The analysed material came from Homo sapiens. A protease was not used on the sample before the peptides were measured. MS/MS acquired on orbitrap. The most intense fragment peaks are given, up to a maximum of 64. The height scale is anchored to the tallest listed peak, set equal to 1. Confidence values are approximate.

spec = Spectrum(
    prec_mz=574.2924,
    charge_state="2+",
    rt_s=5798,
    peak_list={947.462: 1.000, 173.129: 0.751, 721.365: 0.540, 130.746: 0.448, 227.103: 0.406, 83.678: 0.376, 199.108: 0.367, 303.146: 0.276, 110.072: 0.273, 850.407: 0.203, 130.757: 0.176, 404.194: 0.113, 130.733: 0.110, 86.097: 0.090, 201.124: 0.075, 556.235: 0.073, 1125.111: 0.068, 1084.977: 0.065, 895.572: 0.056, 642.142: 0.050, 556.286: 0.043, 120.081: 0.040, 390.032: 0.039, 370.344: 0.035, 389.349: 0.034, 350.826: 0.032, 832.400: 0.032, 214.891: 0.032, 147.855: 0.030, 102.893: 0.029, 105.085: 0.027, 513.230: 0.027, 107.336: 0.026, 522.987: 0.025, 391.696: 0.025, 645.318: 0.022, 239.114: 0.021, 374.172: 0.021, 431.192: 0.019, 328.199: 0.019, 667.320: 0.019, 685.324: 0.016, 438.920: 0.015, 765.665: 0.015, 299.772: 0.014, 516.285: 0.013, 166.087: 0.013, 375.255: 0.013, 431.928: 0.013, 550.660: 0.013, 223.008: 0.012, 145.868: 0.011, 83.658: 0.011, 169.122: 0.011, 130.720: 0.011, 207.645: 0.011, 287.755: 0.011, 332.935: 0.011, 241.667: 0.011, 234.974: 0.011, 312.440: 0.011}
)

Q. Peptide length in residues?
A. 10 amino acid residues.

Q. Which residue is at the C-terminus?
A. F, phenylalanine.

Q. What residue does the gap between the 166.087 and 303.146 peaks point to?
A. The step is 137.059; histidine (H) has residue mass 137.059 and matches it.

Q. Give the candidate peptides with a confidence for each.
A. SLPEFGITHF
Confidence in the match: 99%

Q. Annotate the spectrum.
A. L/I immonium 86.10, H immonium 110.07, F immonium 120.08, y1 166.09, a2 173.13, internal PE-CO 199.11, b2 201.12, internal PE 227.10, internal TH 239.11, y2 303.15, internal PEF 374.17, y3 404.19, internal PEFG 431.19, b5-H2O 556.29, y6 721.37, y7-H2O 832.40, y7 850.41, y8 947.46

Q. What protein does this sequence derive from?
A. Fermitin family homolog 2 (FERMT2, Q96AC1), residues 564 to 573.

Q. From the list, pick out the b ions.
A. b2.